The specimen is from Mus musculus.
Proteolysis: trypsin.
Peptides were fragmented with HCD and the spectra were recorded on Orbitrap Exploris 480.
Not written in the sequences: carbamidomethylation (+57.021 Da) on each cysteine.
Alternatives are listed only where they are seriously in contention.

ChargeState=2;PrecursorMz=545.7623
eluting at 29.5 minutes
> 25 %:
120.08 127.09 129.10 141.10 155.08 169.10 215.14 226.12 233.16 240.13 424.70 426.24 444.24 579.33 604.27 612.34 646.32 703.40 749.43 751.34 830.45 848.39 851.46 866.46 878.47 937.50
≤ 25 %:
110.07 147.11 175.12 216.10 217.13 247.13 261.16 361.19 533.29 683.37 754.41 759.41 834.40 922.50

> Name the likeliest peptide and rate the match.
EIPFGENER - 0.99

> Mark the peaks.
y7++ (424.70) | y7 (848.39) | y5 (604.27) | y6 (751.34) | a2 (215.14) | Imm-F (120.08) | y1 (175.12)
Further peaks fit a co-eluting peptide: GPAYGLSAEVK/2 at m/z 546.29, with y1 (147.11) | b2 (155.08) | b3 (226.12) | y5 (533.29) | y7 (703.40) | y8 (866.46) | y9 (937.50)